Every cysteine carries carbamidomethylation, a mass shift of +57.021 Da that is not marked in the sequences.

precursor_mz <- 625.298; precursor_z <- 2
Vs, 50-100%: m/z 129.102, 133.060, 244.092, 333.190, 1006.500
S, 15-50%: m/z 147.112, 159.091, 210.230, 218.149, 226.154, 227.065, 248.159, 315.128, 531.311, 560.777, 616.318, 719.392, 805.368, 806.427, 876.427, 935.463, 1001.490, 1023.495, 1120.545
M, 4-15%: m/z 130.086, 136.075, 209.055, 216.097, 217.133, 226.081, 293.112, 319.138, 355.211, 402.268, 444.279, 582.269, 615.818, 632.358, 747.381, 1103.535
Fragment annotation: 147.112 is y1+ +K; 218.149 is y2+ +A; 402.268 is y4+ +AI; 531.311 is y5+ +E; 632.358 is y6+ +T; 719.392 is y7+ +S; 806.427 is y8+ +S; 935.463 is y9+ +E; 1006.500 is y10+ +A; 244.092 is b2+ +DQ; 315.128 is b3+ +A; 129.102 is y1-H2O+; 130.086 is y1-NH3+; 226.081 is b2-H2O+; 227.065 is b2-NH3+; 216.097 is a2+
ID: DQAESSTEAIAK (confidence 99%)
PTMs: none; Backbone bonds with an ion: 9 of 11; Source protein: Myosin-10-like (LOC116307794, A0A6P8J216); Location: 412-423; Observed mass: 1248.581 Da; Order not shown by the fragments: D1-Q2, A9-I10
Further peaks fit a co-eluting peptide: KPFETDSPVTK (2+, m/z 624.83): 226.154 is b2+; 248.159 is y2+; 444.279 is y4+; 747.381 is y7+; 805.368 is b7+; 876.427 is y8+; 1001.490 is b9+; 1023.495 is y9+; 1120.545 is y10+

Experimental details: The sample was sourced from Actinia fragacea. The sample was digested using trypsin. Run on Q Exactive HF.